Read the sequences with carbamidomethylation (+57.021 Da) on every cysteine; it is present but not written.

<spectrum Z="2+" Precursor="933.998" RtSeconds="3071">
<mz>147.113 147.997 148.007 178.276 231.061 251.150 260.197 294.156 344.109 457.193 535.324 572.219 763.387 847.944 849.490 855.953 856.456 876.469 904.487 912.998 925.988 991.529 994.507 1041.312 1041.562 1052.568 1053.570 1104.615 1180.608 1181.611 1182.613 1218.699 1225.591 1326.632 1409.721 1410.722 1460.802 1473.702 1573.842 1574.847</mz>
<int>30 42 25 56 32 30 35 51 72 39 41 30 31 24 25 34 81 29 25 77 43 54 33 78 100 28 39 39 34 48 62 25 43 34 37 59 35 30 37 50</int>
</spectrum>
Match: [+43.0058]-LHNNQLISELESSVIK
Certainty: long shot
Lower-ranked matches: none in contention
Precursor neutral mass: 1865.981 Da
Annotated peaks:
147.11 y1
260.20 y2
991.53 y9
1104.62 y10
1573.84 y14
855.95 y15 2+
294.16 b2
763.39 b6
876.47 b7
1574.85 y14 iso1

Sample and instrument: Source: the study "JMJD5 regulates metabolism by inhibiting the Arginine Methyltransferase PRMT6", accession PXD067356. Organisms in this study: Homo sapiens and Mus musculus. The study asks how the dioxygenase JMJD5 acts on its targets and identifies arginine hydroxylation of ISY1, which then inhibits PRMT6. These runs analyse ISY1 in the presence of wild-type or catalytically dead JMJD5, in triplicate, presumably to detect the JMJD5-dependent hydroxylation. Recorded for this sample: genotype: JMJD5 catalytically dead mutant. Digestion was done with trypsin. Instrument: Orbitrap Fusion Lumos (fragmentation by HCD).